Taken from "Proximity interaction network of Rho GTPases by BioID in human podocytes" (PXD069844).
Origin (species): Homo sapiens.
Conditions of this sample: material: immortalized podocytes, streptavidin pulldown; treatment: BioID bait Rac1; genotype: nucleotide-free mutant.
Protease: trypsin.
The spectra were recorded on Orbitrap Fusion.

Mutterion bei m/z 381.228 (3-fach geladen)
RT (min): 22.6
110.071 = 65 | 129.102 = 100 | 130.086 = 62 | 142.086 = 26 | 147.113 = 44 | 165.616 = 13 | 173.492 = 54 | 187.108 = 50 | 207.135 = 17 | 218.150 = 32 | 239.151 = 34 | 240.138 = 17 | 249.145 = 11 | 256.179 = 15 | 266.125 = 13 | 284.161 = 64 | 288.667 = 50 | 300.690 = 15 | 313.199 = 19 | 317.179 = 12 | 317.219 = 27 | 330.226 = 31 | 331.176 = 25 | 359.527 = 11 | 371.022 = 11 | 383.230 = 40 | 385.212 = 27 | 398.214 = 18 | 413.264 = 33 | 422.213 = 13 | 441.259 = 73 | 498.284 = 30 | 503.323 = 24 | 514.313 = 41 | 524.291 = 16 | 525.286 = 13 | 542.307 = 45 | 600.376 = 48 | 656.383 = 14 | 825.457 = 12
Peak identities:
| m/z | ion |
|---|---|
| 147.113 | y1 |
| 218.150 | y2 |
| 317.219 | y3 |
| 503.323 | y4 |
| 600.376 | y5 |
| 300.690 | y5 2+ |
| 256.179 | b2 |
| 313.199 | b3 |
| 441.259 | b4 |
| 542.307 | b5 |
| 825.457 | b7 |
| 498.284 | b9 2+ |
| 129.102 | y1-H2O |
| 130.086 | y1-NH3 |
| 239.151 | b2-NH3 |
| 524.291 | b5-H2O |
| 525.286 | b5-NH3 |
| 413.264 | a4 |
| 514.313 | a5 |
| 284.161 | internal PK[Carboxymethyl] |
| 383.230 | internal PK[Carboxymethyl]V |
| 385.212 | internal TPK[Carboxymethyl] |
Likeliest peptide: VRGQTPK[Carboxymethyl]VAK (fair, 75%)
Observed mass: 1140.662 Da